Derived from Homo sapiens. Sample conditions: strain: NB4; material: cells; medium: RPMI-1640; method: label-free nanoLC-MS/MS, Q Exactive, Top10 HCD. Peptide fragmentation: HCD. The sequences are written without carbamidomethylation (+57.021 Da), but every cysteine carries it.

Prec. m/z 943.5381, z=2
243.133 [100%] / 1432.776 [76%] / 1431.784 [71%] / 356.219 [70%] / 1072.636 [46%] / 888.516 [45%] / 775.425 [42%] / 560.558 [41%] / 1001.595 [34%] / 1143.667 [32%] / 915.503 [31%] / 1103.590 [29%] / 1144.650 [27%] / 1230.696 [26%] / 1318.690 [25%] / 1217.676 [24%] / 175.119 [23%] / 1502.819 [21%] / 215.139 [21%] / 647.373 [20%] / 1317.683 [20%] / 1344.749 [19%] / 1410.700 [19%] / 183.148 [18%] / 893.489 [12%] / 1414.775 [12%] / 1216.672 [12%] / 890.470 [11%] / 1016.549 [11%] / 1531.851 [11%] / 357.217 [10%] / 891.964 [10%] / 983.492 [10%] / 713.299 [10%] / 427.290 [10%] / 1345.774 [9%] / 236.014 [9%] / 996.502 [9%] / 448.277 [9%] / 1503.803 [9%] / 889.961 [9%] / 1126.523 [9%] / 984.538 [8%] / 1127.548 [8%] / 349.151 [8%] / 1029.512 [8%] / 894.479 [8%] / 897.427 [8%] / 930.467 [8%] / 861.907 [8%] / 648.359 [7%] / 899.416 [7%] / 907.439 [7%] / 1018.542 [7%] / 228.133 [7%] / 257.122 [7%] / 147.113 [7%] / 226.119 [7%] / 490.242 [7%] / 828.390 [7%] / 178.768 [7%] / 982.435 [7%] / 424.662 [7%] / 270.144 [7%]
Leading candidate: IELVSNSAALIQQATTVK
Probability: 0.99
PTMs: none | Elemental formula: C82H144N22O28 | Calculated monoisotopic mass: 1885.0520 Da | Share of listed intensity explained: 51% | Bond coverage: 13 of 17 | Protein match: Large ribosomal subunit protein uL6 (RPL9, P32969) | Protein positions: 151-168 | Observed mass: 1885.062 Da | Order taken from the database: I1-E2, Q13-A14, T15-V17
Peak labels: b2+ = 243.133, y14+ isotope = 1432.776, y14+ = 1431.784, b3+ = 356.219, y10+ = 1072.636, y8+ = 888.516, y7+ = 775.425, y9+ = 1001.595, y11+ = 1143.667, y12+ = 1230.696, a2+ = 215.139, y6+ = 647.373, y13+ = 1344.749, y4+ = 448.277, internal-QQ = 257.122, y1+ = 147.113